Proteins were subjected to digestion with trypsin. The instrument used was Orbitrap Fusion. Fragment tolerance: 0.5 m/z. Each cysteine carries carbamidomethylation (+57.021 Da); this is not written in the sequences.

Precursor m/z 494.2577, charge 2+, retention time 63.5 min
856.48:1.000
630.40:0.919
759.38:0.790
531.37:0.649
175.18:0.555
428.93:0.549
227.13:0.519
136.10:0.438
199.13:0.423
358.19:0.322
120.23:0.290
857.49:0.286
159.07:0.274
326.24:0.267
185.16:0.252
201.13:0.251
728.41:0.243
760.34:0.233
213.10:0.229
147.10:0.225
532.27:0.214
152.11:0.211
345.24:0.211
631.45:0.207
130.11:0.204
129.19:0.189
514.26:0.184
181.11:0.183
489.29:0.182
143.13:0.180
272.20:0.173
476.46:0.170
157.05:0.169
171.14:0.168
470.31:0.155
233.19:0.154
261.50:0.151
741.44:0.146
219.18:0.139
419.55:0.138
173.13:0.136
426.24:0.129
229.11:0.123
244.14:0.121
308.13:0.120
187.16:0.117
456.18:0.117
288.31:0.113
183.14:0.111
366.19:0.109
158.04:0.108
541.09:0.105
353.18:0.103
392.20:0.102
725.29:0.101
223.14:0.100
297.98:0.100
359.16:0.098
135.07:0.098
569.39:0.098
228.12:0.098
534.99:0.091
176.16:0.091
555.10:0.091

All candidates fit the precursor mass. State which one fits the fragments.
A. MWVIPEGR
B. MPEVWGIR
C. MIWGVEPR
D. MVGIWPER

Answer B: MPEVWGIR.

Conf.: very high
Annotation: 856.48 is y7, 630.40 is y5, 759.38 is y6, 531.37 is y4, 175.18 is y1, 428.93 is y7++, 358.19 is b3, 857.49 is y7 M+1, 159.07 is immonium W, 201.13 is a2, 760.34 is y6 M+1, 532.27 is y4 M+1, 345.24 is y3, 631.45 is y5 M+1, 514.26 is y4-NH3, 741.44 is y6-H2O, 229.11 is b2, 288.31 is y2, 359.16 is b3 M+1